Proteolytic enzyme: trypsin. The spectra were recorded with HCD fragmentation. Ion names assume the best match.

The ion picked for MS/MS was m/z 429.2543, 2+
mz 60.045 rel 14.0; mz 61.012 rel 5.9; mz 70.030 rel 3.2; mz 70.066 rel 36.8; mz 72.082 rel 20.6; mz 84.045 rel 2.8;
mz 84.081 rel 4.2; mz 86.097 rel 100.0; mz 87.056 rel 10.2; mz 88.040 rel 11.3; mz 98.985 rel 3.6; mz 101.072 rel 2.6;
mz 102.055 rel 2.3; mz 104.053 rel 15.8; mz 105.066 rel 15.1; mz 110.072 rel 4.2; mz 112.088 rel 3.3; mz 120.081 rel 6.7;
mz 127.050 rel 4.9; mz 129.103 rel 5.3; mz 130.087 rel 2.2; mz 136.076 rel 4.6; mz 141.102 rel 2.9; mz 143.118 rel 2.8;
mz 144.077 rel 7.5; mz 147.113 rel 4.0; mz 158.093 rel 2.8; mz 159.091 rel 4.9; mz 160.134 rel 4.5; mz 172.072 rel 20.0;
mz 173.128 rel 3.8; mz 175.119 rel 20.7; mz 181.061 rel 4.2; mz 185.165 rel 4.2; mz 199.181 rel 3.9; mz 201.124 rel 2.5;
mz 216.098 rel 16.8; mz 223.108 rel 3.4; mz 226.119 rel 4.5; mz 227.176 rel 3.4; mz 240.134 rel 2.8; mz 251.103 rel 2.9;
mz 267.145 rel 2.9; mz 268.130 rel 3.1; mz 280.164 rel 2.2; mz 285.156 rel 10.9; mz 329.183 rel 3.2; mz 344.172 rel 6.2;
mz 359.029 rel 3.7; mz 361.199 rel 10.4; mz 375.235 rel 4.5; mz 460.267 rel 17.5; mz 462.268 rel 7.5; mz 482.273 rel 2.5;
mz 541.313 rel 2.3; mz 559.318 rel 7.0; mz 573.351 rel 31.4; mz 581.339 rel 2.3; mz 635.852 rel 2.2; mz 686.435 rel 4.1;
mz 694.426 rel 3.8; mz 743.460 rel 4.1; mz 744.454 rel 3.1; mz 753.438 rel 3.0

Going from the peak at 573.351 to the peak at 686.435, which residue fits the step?
The step is 113.084; leucine or isoleucine (L/I) has residue mass 113.084 and matches it.

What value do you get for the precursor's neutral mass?
That works out to 856.494 Da: (m/z − 1.00728) × 2.

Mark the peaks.
y(1) +R	175.119
y(2) +W	361.199
y(3) +V	460.267
y(4) +L	573.351
y(5) +L	686.435
y(6) +G	743.460
b(2) +NG	172.072
b(3) +L	285.156
y(1)-NH3	158.093
y(2)-NH3	344.172
b(3)-H2O	267.145
b(3)-NH3	268.130
a(1)	87.056
a(2)	144.077
internal LL-CO	199.181
internal LL	227.176
V immonium	72.082
L/I immonium	86.097
R-NH3 immonium	112.088
W immonium	159.091

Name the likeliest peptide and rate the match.
#1 NGLLVWR: firm

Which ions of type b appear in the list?
b2 and b3.

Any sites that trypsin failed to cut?
No site was missed.